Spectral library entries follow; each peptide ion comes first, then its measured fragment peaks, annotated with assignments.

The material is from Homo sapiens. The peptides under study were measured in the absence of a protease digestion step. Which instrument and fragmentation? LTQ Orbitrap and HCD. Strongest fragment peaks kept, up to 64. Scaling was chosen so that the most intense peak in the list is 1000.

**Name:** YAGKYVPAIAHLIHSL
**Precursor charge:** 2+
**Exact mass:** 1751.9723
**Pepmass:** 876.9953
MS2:
- (110.071, 302) <imm. H>
- (120.080, 184)
- (126.055, 92)
- (129.102, 772)
- (136.075, 316) <imm. Y>
- (138.054, 179)
- (159.091, 85)
- (168.065, 61)
- (169.097, 103) <internal PA>
- (186.123, 750) <internal GK>
- (204.086, 95)
- (207.112, 154) <a2>
- (225.097, 92) <internal HS>
- (229.154, 228)
- (235.107, 170) <b2>
- (235.143, 71) <internal YV-CO>
- (251.149, 168) <internal HL>
- (257.160, 154) <internal AGK>
- (263.138, 117) <internal YV>
- (292.128, 89) <b3>
- (309.155, 77)
- (322.186, 155) <internal IAH>
- (331.176, 84)
- (338.181, 132) <y3-H2O>
- (349.185, 68) <internal GKY>
- (353.217, 82) <internal PAIA>
- (356.191, 344) <y3>
- (364.233, 99) <internal HLI>
- (402.212, 74) <b4-H2O>
- (420.222, 301) <b4>
- (420.258, 68)
- (435.269, 101) <internal IAHL>
- (448.253, 102) <internal GKYV>
- (462.280, 87)
- (469.277, 76) <y4>
- (490.275, 294) <internal PAIAH>
- (519.290, 133)
- (555.291, 122) <a5>
- (565.274, 302) <b5-H2O>
- (575.364, 109)
- (583.285, 542) <b5>
- (586.315, 138) <b11^2>
- (603.359, 637) <internal PAIAHL>
- (654.359, 142) <a6>
- (682.353, 500) <b6>
- (688.451, 68)
- (702.427, 108)
- (716.443, 514)
- (719.418, 159) <y6>
- (790.460, 111) <y7>
- (815.514, 115)
- (825.504, 89)
- (853.503, 183)
- (865.489, 104)
- (940.536, 115)
- (963.515, 61)
- (978.583, 69)
- (1034.563, 111) <b10>
- (1053.617, 139) <y10-H2O>
- (1071.627, 1000) <y10>
- (1170.693, 199) <y11>
- (1284.703, 95) <b12>
- (1333.759, 218) <y12>
- (1397.792, 87) <b13>
Reliability: confident, 99%

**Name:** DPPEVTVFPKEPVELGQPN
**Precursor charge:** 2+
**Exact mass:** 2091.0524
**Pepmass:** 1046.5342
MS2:
- (110.071, 56)
- (120.080, 63) <imm. F>
- (126.054, 84)
- (129.102, 132)
- (133.060, 75) <y1>
- (136.075, 49)
- (138.054, 348)
- (168.065, 83)
- (169.133, 41) <internal PV-CO>
- (178.244, 64)
- (185.091, 159) <a2>
- (186.075, 72)
- (197.128, 39) <internal PV>
- (201.122, 39) <internal VT>
- (204.086, 148)
- (213.086, 197) <b2>
- (226.154, 69) <internal PK>
- (227.101, 95) <internal PE>
- (230.112, 1000) <y2>
- (292.127, 60) <b3-H2O>
- (299.170, 56) <internal LGQ>
- (310.138, 56) <b3>
- (324.154, 91) <internal PPE>
- (326.170, 167) <internal PEV>
- (340.159, 52) <y3-H2O>
- (355.196, 51) <internal PKE>
- (409.205, 65)
- (423.222, 119) <internal PPEV>
- (439.182, 138) <b4>
- (439.254, 40) <internal PVEL>
- (502.267, 38) <internal FPKE>
- (506.259, 52)
- (510.254, 37) <a5>
- (526.288, 44) <internal PEVTV>
- (538.251, 84) <b5>
- (621.286, 80) <b6-H2O>
- (624.336, 67) <internal PVELGQ>
- (639.297, 73) <b6>
- (680.359, 64) <internal PKEPVE>
- (698.386, 38)
- (720.355, 68) <b7-H2O>
- (738.367, 115) <b7>
- (770.408, 38)
- (775.803, 45)
- (793.440, 126)
- (827.428, 38)
- (850.467, 54)
- (853.437, 49) <y8>
- (861.376, 38)
- (885.427, 209) <b8>
- (940.509, 68)
- (978.525, 262)
- (996.547, 44)
- (1014.463, 52)
- (1093.540, 54) <b10-NH3>
- (1098.607, 37)
- (1108.582, 43)
- (1124.600, 51)
- (1125.594, 85)
- (1207.632, 80) <y11>
- (1354.702, 51) <y12>
- (1672.713, 38)
- (1748.957, 46)
- (1863.932, 44)
Reliability: confident, 99%